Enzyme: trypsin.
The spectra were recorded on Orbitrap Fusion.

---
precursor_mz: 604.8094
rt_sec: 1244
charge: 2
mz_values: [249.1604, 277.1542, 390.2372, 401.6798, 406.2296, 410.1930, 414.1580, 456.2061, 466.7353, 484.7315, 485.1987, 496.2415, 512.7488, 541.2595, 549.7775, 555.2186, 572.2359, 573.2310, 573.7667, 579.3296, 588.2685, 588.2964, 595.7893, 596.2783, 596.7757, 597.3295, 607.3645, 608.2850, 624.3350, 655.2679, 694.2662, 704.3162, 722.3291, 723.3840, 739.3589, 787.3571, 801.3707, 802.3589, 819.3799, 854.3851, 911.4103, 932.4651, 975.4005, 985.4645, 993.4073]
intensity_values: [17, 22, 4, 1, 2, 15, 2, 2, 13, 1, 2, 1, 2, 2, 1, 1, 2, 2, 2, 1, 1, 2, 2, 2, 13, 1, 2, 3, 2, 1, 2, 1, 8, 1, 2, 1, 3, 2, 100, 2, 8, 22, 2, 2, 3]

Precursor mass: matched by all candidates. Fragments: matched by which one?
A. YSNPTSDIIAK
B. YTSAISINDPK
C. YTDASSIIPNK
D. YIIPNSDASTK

D, namely YIIPNSDASTK. Per candidate, the matched b and y ions number 0 for A, 0 for B, 0 for C and 9 for D.

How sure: 99%
Labelled peaks:
mz,ion
406.2296,y4
608.2850,y6
722.3291,y7
819.3799,y8
410.1930,y8^2
932.4651,y9
466.7353,y9^2
277.1542,b2
390.2372,b3
704.3162,y7-H2O
801.3707,y8-H2O
802.3589,y8-NH3
401.6798,y8-NH3^2
249.1604,a2
414.1580,PNSD internal
485.1987,PNSDA internal